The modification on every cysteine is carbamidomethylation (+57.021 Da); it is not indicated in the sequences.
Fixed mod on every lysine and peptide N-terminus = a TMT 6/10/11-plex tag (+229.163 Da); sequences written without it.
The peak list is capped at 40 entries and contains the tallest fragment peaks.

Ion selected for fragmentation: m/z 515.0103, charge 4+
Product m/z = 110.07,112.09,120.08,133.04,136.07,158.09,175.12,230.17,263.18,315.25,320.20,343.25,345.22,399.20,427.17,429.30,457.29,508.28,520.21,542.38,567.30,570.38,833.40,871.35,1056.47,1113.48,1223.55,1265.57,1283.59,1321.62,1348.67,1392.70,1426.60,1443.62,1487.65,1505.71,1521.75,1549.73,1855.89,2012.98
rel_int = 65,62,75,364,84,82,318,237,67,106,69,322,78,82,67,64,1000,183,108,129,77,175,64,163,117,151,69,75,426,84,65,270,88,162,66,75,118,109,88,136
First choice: INICGLTPANVEYVAR plus a calcium ion in place of two protons (+37.947 Da), site not determined
Assignment confidence: toss-up, 40%
Neutral mass: 2056.012 Da
Identified fragments: 175.12 is y1, 345.22 is y3, 508.28 is y4, 1056.47 is y9, 1487.65 is y13, 343.25 is b1, 457.29 is b2, 570.38 is b3, 1549.73 is b12, 158.09 is y1-NH3, 871.35 is y7-NH3, 315.25 is a1, 429.30 is a2, 542.38 is a3, 1521.75 is a12, 112.09 is imm R-NH3, 133.04 is imm C(cam), 136.07 is imm Y, 230.17 is cleaved tag

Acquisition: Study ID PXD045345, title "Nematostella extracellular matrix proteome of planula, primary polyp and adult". Sample: Nematostella vectensis. The protease used was trypsin. Acquisition was done on Q Exactive.